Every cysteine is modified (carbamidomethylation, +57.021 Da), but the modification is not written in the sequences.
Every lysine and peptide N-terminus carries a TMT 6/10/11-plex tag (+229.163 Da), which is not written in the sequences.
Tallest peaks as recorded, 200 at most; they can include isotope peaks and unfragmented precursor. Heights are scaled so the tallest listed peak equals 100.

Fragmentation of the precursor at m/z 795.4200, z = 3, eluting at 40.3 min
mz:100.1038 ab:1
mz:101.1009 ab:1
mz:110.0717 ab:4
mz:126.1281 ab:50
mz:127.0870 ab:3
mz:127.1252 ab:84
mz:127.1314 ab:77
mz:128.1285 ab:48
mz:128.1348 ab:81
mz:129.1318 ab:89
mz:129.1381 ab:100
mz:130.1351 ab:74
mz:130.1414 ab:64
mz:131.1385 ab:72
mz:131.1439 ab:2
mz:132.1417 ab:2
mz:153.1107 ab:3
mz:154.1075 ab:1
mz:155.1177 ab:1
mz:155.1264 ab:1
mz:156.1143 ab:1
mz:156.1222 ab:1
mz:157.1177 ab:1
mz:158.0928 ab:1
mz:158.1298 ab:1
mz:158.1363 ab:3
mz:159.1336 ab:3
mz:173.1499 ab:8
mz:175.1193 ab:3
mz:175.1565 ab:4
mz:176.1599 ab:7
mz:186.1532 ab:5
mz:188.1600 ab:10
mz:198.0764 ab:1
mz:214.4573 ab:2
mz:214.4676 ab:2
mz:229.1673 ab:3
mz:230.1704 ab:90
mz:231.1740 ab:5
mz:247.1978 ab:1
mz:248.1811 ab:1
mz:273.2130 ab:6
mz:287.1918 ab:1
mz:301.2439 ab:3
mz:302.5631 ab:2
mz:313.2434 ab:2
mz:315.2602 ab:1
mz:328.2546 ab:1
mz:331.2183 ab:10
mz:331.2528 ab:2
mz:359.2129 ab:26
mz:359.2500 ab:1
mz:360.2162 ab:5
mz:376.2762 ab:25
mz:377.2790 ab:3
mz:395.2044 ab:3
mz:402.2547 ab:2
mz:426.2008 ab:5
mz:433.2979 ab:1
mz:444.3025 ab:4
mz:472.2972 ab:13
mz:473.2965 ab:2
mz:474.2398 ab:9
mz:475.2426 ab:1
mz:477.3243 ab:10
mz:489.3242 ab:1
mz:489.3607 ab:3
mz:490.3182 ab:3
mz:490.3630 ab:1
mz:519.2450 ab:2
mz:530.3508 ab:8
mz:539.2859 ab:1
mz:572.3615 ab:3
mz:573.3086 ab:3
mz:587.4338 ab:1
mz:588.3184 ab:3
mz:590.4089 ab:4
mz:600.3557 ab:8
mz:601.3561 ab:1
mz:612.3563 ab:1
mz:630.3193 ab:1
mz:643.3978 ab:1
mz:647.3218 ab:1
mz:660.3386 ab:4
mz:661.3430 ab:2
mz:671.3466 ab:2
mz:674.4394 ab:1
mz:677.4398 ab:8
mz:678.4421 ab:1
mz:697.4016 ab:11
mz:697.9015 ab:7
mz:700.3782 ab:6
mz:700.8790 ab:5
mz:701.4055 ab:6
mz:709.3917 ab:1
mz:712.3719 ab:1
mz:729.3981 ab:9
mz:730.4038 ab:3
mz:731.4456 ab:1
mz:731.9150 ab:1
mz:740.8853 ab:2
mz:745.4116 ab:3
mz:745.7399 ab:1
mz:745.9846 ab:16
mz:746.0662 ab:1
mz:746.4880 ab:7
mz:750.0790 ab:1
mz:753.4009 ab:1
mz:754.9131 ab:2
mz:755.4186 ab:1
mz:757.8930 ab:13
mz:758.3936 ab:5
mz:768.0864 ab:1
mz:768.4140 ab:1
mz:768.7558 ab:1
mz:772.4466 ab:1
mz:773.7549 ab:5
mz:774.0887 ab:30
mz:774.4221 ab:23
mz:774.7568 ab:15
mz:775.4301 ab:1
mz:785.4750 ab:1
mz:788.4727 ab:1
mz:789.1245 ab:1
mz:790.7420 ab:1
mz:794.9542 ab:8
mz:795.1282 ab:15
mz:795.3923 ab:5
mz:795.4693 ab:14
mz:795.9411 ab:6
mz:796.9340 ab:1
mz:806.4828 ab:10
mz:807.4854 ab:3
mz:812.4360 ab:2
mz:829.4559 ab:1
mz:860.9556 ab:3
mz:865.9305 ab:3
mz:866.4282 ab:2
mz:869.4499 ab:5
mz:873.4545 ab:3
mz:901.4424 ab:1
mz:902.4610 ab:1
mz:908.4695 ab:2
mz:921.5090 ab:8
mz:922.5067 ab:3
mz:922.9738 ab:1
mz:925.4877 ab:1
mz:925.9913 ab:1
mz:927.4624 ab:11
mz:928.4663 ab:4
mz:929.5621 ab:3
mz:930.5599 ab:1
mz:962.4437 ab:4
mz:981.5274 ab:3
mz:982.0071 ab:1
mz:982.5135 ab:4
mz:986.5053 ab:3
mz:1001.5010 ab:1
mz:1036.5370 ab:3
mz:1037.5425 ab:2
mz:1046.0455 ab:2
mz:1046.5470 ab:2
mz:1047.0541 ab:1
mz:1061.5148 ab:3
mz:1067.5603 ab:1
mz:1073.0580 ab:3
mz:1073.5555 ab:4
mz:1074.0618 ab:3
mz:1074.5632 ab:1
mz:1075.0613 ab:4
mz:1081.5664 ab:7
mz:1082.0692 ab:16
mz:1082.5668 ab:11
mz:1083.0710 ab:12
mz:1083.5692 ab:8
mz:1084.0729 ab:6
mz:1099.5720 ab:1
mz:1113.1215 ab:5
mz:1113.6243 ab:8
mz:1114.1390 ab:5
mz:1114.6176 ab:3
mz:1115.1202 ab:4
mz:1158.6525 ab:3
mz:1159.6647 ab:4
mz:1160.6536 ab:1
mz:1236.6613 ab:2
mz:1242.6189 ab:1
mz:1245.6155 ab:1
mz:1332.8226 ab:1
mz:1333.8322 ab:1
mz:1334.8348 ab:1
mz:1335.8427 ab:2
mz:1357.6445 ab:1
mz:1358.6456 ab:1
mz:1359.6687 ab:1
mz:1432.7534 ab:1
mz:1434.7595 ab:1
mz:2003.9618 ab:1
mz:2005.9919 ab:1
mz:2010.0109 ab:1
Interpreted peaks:
129.1381 reporter
230.1704 intact tag
129.1318 reporter
127.1252 reporter
128.1348 reporter
127.1314 reporter
130.1351 reporter
131.1385 reporter
130.1414 reporter
126.1281 reporter
128.1285 reporter
774.0887 precursor-CH4SO+++
359.2129 b1
376.2762 y1
774.4221 precursor-CH4SO+++ isotope
774.7568 precursor-CH4SO+++ 2nd isotope
472.2972 b2
697.4016 y8++
927.4624 b6-CH4SO
331.2183 a1
806.4828 y5
477.3243 y2
729.3981 b4
600.3557 b3
921.5090 y6
677.4398 y4
697.9015 y8++ isotope
701.4055 a4
231.1740 intact tag isotope
360.2162 b1 isotope
590.4089 y3
444.3025 a2
928.4663 b6-CH4SO isotope
377.2790 y1 isotope
807.4854 y5 isotope
1036.5370 y7
922.5067 y6 isotope
588.3184 int(DKD)
572.3615 a3
730.4038 b4 isotope
131.1439 reporter
473.2965 b2 isotope
812.4360 b5-CH4SO
754.9131 y9++
132.1417 reporter isotope
1037.5425 y7 isotope
788.4727 y5-H2O
712.3719 b4-NH3
287.1918 y3-NH3++
678.4421 y4 isotope
755.4186 y9++ isotope
601.3561 b3 isotope
359.2500 y1-NH3
Candidate peptides:
* ELQEM[Oxidation]DKDDESLTK 99%
Error: -0.6 ppm
Bonds covered: 13 of 13
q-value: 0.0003
Precursor neutral mass: 2383.238 Da
Order not shown by the fragments: none

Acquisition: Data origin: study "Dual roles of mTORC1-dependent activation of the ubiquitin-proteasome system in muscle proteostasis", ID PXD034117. Biological source: Mus musculus. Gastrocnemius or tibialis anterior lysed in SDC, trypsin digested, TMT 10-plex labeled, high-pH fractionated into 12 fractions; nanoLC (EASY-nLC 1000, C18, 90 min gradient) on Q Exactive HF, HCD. Sample details: material: skeletal muscle. Enzyme: trypsin. Measurements were performed with Q Exactive HF as the instrument.